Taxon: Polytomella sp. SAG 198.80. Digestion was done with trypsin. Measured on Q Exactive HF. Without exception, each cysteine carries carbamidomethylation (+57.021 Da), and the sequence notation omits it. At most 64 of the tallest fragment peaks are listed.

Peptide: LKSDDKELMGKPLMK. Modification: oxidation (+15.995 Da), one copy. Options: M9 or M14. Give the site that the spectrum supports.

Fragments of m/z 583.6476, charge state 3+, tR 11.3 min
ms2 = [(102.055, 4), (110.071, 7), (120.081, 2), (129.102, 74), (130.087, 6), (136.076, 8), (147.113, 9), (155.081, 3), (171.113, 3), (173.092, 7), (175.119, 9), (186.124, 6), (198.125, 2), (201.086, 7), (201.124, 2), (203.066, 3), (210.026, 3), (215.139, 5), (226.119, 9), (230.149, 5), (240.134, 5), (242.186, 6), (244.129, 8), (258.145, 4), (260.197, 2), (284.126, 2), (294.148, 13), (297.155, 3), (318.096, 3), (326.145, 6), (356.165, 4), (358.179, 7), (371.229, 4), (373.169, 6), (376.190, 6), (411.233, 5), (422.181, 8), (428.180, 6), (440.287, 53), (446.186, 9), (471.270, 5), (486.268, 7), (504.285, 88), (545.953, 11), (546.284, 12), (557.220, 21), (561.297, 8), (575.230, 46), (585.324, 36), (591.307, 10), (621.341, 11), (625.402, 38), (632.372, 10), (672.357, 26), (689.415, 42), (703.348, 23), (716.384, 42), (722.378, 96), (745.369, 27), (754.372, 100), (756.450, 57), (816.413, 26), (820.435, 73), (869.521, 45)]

The peptide is LKSDDKELMGKPLM(ox)K; the site is M14. The evidence from y2 at 294.148, y4 at 504.285 and y6 at 689.415 fits M14 and not M9.

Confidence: very high
Matched peaks:
y1: 147.113
y2: 294.148
y4: 504.285
y5: 632.372
y6: 689.415
y7: 820.435
y13²⁺: 754.372
y14³⁺: 545.953
b2: 242.186
b7: 816.413
y1-H2O: 129.102
y1-NH3: 130.087
y2-CH4SO: 230.149
y4-CH4SO: 440.287
y4-NH3²⁺: 244.129
y6-CH4SO: 625.402
y8-CH4SO: 869.521
y13-CH4SO²⁺: 722.378
y13-H2O²⁺: 745.369
int SDD: 318.096
int PLM(ox): 358.179
int KEL: 371.229
int DKE: 373.169
int KSDD: 446.186
imm. E: 102.055
y14³⁺ 13C: 546.284